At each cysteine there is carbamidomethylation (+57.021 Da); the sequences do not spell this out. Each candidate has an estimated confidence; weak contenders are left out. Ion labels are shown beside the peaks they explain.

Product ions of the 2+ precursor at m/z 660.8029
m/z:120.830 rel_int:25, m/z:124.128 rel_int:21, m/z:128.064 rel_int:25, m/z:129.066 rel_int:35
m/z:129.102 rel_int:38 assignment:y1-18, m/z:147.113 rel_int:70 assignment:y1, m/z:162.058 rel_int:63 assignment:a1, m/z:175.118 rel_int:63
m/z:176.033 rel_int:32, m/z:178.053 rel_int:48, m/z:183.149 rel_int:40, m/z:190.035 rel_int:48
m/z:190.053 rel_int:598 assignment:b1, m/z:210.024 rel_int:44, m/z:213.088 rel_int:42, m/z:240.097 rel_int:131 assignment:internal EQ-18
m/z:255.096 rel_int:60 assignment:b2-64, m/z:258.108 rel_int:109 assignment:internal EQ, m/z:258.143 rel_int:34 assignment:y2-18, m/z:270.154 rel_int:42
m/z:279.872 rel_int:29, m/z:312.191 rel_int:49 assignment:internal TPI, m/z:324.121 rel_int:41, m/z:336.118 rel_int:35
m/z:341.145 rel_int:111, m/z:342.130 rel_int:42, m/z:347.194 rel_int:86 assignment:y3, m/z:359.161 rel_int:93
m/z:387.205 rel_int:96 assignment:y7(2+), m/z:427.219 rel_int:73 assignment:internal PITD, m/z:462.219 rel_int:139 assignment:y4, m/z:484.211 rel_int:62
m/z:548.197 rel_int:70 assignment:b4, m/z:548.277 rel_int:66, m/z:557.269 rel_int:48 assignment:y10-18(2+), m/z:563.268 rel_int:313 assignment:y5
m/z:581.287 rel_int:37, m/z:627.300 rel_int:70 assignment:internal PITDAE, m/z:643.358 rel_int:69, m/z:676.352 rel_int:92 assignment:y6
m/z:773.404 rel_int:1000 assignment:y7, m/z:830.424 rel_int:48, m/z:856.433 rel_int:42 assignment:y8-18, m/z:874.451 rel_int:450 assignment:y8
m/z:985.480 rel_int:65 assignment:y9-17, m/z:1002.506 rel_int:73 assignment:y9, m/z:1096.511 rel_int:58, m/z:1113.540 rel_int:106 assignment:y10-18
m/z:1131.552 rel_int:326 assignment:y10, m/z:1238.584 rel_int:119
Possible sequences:
1. (+42.01)-M(+15.99)EQTPITDAEK (prob. 99%)
Modifications: acetylation on the N-terminus and oxidation on M1; Calculated monoisotopic mass: 1319.5915 Da; Backbone bonds with an ion: 9 of 10; Taxon: Drosophila melanogaster; Observed mass: 1319.591 Da

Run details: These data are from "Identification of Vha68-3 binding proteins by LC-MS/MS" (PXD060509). The specimen is from Drosophila melanogaster. Digestion of the proteins employed trypsin. The mass spectrometer used for acquisition was Orbitrap Fusion Lumos. The peak lists were processed by MaxQuant, which moves fragments of known charge to their 1+ m/z.